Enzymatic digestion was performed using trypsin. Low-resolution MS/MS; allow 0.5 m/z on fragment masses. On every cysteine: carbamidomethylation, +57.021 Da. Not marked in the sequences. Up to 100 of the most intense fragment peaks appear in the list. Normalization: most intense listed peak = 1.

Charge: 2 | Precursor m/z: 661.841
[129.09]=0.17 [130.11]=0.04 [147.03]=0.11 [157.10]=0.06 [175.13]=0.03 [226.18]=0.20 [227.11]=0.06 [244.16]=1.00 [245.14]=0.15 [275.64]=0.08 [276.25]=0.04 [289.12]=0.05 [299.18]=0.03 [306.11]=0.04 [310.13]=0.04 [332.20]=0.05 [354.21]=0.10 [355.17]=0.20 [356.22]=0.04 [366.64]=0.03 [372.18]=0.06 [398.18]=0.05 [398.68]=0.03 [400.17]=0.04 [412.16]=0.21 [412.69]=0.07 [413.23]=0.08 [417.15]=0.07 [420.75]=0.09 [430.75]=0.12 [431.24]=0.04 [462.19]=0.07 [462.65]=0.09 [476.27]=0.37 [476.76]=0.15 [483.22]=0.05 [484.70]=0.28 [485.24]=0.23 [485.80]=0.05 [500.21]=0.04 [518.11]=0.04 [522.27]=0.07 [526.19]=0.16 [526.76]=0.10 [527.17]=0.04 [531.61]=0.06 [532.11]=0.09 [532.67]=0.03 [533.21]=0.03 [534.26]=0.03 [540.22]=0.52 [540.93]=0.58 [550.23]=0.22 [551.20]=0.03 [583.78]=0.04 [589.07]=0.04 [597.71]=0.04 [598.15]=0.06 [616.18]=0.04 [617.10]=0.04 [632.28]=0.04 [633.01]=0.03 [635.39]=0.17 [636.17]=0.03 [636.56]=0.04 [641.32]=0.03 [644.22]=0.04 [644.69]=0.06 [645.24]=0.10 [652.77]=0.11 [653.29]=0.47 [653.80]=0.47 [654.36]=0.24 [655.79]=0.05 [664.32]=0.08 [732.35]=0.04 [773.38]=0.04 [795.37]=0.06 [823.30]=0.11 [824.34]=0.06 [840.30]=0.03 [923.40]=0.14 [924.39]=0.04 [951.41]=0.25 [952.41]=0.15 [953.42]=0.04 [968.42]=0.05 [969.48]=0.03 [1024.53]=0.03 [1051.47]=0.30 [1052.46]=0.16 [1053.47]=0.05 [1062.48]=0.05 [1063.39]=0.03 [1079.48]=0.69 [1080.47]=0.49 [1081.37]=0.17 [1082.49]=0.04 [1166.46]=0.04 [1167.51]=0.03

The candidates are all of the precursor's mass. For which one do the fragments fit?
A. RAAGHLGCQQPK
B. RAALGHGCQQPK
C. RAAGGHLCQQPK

Choice C, RAAGGHLCQQPK.

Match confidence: firm
Identified fragments:
129.09,a1 or y1-H2O
147.03,y1
226.18,y2-H2O
244.16,y2
299.18,b3
354.21,y3-H2O
355.17,y3-NH3
372.18,y3
412.16,b8(2+)
476.27,b9(2+)
483.22,y4-NH3
484.70,y8(2+)
500.21,y4
532.11,b6-H2O
540.22,b10(2+)
550.23,b6
551.20,b6 13C
635.39,a7
645.24,b7-H2O
653.29,precursor-H2O(2+)
653.80,precursor-NH3(2+)
773.38,y6
823.30,b8
824.34,b8 13C
923.40,a9
951.41,b9
952.41,b9 13C
1024.53,y9
1062.48,b10-NH3
1063.39,b10-NH3 13C
1079.48,b10
1080.47,b10 13C
1166.46,y11
1167.51,y11 13C